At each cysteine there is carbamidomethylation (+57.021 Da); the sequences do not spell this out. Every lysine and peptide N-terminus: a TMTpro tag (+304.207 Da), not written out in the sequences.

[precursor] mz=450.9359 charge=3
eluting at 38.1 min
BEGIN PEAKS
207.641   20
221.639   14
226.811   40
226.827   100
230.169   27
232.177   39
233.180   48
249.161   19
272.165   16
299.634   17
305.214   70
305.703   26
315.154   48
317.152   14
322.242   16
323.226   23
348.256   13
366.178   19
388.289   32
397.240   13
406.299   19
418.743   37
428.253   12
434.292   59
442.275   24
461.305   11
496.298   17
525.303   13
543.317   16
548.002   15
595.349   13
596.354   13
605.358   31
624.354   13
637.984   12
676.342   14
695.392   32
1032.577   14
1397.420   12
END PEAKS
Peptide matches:
1. HTLAQALHR [firm]
Modifications: only the fixed ones
Elemental formula: C53[13C]7H100N18[15N]2O15
Monoisotopic mass: 1349.7853 Da
Explained intensity: 23%
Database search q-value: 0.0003
Order not fixed by the main ion series: A6-R9
Peak annotations: 221.639 (b1++) | 272.165 (b2++) | 305.214 (intact tag) | 428.253 (b5++) | 442.275 (b1) | 496.298 (y4) | 525.303 (b2-H2O) | 543.317 (b2) | 624.354 (y5) | 695.392 (y6)

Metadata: The protease here was trypsin. MS/MS acquired on Orbitrap Fusion Lumos.